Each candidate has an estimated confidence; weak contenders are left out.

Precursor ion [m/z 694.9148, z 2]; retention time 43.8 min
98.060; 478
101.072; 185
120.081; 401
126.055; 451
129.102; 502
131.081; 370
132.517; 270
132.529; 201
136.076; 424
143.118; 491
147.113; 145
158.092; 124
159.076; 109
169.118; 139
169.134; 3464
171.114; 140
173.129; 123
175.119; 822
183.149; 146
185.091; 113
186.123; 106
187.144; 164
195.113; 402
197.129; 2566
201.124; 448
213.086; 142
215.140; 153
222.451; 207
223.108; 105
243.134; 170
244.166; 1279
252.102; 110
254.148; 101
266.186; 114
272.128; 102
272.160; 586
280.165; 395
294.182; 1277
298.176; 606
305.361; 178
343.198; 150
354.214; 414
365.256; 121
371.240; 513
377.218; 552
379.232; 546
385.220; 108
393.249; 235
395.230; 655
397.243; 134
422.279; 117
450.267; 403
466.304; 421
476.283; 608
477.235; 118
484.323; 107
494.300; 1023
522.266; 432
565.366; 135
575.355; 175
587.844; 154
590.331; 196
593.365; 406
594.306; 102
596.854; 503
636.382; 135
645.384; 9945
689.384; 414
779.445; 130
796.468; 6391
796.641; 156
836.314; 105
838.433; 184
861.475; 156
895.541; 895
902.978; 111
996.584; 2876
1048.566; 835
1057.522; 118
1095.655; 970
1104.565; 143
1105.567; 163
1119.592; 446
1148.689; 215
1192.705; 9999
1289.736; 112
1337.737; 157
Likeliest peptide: VPPVTVPNTLPVR (confident, 99%)
Mods: none
Molecular formula: C64H109N17O17
Error: -2.7 ppm
Protein match: Tyrosinase copper-binding domain-containing protein (BJF96_g8120, A0A2J8BUT4)
Measured neutral mass: 1387.815 Da
Order not fixed by the main ion series: P7-T9, P11-V12
Peak identities: 158.092 y1-NH3; 169.134 a2; 173.129 internal VT-CO; 175.119 y1; 187.144 internal TL-CO; 195.113 internal PP; 197.129 b2; 201.124 internal VT; 215.140 internal TL; 266.186 a3; 280.165 internal PVT-H2O; 294.182 b3; 298.176 internal PVT; 354.214 y3-NH3; 365.256 a4; 371.240 y3; 393.249 b4; 395.230 internal PPVT; 397.243 internal PVTV; 466.304 a5; 476.283 b5-H2O; 484.323 y4; 494.300 b5; 575.355 b6-H2O; 587.844 y11-H2O^2+; 593.365 b6; 596.854 y11^2+; 636.382 y12-H2O^2+; 645.384 y12^2+; 779.445 y7-NH3; 796.468 y7; 895.541 y8; 996.584 y9; 1095.655 y10; 1192.705 y11

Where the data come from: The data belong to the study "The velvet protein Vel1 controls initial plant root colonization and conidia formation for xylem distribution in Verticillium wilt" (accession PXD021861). Source species: Verticillium dahliae JR2. Recorded for this sample: strain: JR2; material: vegetative mycelium; medium: potato dextrose medium; time: 72 h growth; extract: GFP-Trap affinity pull-down eluate. Protein digestion was performed with trypsin. Fragmentation was carried out by HCD, with Q Exactive HF as the instrument.